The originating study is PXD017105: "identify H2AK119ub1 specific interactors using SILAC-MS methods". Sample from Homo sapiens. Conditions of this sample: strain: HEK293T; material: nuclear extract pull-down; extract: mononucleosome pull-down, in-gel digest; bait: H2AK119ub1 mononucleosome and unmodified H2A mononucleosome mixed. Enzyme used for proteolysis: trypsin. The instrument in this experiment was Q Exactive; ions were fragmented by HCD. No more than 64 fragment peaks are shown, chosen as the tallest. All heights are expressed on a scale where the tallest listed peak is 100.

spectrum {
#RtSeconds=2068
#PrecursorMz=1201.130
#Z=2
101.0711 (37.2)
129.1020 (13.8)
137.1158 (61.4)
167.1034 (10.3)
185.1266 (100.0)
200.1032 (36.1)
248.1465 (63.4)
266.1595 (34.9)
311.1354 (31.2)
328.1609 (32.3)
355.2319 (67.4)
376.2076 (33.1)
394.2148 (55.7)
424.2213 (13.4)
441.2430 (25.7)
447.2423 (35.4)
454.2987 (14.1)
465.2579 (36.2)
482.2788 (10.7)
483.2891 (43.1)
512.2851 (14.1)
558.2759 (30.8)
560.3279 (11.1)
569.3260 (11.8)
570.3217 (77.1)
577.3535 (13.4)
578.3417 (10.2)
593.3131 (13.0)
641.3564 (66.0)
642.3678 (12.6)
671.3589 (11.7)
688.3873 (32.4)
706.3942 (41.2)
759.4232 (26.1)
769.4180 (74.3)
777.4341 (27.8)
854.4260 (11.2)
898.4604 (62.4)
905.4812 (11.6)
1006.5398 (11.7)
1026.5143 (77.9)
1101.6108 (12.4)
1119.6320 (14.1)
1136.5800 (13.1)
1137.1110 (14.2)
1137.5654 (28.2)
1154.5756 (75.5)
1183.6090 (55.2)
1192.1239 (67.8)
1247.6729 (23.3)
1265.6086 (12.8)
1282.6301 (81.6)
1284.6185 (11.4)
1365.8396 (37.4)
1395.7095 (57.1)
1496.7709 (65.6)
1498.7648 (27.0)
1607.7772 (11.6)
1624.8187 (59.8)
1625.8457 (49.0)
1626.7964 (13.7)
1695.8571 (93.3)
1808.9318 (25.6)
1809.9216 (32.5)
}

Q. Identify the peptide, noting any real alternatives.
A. EK(+8)QAQLAQTLQQQEQASQGLR(+10) (99%)

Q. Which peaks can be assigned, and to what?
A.
  185.1266 y1
  355.2319 y3
  483.2891 y4
  570.3217 y5
  641.3564 y6
  769.4180 y7
  898.4604 y8
  1026.5143 y9
  1154.5756 y10
  1282.6301 y11
  1395.7095 y12
  1496.7709 y13
  1624.8187 y14
  1695.8571 y15
  1808.9318 y16
  266.1595 b2
  394.2148 b3
  465.2579 b4
  593.3131 b5
  706.3942 b6
  777.4341 b7
  905.4812 b8
  1006.5398 b9
  1119.6320 b10
  1247.6729 b11
  1136.5800 y10-H2O
  1137.5654 y10-NH3
  1265.6086 y11-NH3
  1607.7772 y14-NH3
  248.1465 b2-H2O
  376.2076 b3-H2O
  447.2423 b4-H2O
  759.4232 b7-H2O
  1101.6108 b10-H2O
  1192.1239 prec-H2O^2
  200.1032 internal QA
  328.1609 internal QAQ
  441.2430 internal QAQL
  101.0711 imm(Q)
  1809.9216 y16 isotope

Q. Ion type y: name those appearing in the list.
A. y1, y3, y4, y5, y6, y7, y8, y9, y10, y11, y12, y13, y14, y15 and y16.

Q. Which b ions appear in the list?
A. b2, b3, b4, b5, b6, b7, b8, b9, b10 and b11.

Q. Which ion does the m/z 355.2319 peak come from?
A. The ion y3 accounts for m/z 355.2319: the last 3 residues (GLR), charge 1+.